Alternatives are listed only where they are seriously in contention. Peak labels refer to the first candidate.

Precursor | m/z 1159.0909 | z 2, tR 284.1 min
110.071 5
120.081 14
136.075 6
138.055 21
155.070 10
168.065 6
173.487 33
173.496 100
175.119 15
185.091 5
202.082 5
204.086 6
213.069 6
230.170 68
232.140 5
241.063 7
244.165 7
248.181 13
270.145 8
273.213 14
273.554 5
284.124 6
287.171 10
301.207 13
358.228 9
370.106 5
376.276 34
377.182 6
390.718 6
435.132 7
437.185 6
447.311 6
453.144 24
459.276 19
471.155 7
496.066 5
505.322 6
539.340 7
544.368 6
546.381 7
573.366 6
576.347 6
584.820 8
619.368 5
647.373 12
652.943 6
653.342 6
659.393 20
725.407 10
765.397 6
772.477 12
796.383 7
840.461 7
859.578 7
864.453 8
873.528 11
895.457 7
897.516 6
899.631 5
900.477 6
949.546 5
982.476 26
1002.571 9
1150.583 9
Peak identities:
175.119,y1 +R
982.476,y10
301.207,b1 +(+229.16)-A
358.228,b2 +G
459.276,b3 +T
659.393,b5 +LS
772.477,b6 +I
873.528,b7 +T
1002.571,b8 +E
273.213,a1
1150.583,parent-NH3^2+
120.081,F immonium
230.170,cleaved tag
Candidate: (+229.16)-AGTLSITEFADMLSGSAGGFR, probability 90%
Modified residues: a TMT 6/10/11-plex tag on the N-terminus | Precursor mass error: +2.1 ppm | Matched intensity: 31% | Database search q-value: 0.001 | Neutral mass: 2316.167 Da | Residues the ladder does not order: L4-S5, F9-D11, M12-F20

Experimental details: Biological source: Sus scrofa domesticus. The sample: strain: Large White; material: myocardial tissue. Proteolytic enzyme: trypsin. Instrument = Orbitrap Fusion; fragmentation = HCD.